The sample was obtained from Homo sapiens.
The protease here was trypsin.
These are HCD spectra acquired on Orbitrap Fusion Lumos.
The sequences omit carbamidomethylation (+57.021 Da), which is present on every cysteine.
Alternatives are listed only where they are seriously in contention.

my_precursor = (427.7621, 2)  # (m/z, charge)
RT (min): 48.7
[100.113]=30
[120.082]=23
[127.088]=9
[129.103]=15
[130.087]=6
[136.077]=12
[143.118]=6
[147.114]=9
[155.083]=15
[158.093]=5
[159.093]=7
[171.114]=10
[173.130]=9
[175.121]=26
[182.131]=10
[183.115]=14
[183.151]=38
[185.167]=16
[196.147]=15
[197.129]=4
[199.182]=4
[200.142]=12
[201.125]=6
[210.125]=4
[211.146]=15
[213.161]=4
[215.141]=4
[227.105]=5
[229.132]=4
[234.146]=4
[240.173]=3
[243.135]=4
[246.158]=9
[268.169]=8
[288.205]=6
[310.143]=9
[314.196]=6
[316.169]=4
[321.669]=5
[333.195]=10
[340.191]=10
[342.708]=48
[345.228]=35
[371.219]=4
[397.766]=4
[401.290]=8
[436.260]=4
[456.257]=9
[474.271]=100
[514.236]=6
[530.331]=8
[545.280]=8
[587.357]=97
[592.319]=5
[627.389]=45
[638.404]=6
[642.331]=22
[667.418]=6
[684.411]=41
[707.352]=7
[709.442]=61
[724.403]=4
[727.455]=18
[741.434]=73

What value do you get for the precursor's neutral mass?
Applying (m/z − 1.00728) × 2 yields 853.510 Da.

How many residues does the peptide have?
8 amino acid residues.

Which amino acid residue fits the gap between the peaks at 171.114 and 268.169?
Observed difference: 97.055. Matching residue: proline (P). Residue mass: 97.053.

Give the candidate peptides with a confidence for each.
LGPLQ(+0.98)VAR
Posterior probability: 99%

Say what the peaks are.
{"y4": 474.271, "y5": 587.357, "y7": 741.434, "y6++": 342.708, "y6": 684.411, "internal PL-CO": 183.151, "y3": 345.228, "y1": 175.121, "internal GP": 155.083, "internal PL": 211.146, "b2": 171.114, "internal PLQ(+0.98)": 340.191, "y4-H2O": 456.257, "y2": 246.158, "internal GP-CO": 127.088, "b3": 268.169, "a2": 143.118, "y1-NH3": 158.093, "y7-NH3": 724.403, "y2-NH3": 229.132, "internal LQ(+0.98)-CO": 215.141, "internal LQ(+0.98)": 243.135, "y7++": 371.219, "a3": 240.173}

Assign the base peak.
m/z 474.271: y4, the last 4 residues (QVAR), charge 1+.